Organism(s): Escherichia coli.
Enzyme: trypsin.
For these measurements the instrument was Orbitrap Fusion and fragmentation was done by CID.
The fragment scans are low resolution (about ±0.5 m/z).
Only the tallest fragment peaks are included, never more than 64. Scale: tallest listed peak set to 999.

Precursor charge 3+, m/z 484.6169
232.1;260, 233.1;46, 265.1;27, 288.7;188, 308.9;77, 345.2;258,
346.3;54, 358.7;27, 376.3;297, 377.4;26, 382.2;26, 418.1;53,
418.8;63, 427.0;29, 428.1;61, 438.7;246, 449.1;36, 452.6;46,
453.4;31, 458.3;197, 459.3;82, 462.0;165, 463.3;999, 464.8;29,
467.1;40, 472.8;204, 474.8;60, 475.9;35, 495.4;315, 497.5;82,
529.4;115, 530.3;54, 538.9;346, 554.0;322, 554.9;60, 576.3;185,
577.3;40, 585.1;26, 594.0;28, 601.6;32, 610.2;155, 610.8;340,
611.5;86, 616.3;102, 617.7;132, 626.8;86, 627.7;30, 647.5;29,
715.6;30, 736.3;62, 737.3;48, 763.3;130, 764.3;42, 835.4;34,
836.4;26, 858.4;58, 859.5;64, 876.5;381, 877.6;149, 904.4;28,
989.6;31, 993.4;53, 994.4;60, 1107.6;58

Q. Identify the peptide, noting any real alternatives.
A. AQSVVDYLISK[+229.1629] 99%

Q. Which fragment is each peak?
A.
  232.1 y2^2+
  288.7 y3^2+
  345.2 y4^2+
  376.3 y1
  377.4 y1 M+1
  382.2 b7^2+
  427.0 y5^2+
  438.7 b8^2+
  463.3 y2
  495.4 b9^2+
  538.9 b10^2+
  576.3 y3
  577.3 y3 M+1
  626.8 y9^2+
  763.3 b7
  764.3 b7 M+1
  858.4 b8-H2O
  876.5 b8
  877.6 b8 M+1
  989.6 b9

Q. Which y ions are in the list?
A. y1, y2, y3, y4, y5 and y9.

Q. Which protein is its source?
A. Outer membrane protein A (ompA, P0A911), residues 278 to 288.

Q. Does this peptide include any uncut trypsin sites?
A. The peptide contains none.

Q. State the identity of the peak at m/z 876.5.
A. The m/z 876.5 peak is b8, meaning the first 8 residues (AQSVVDYL), charge 1+.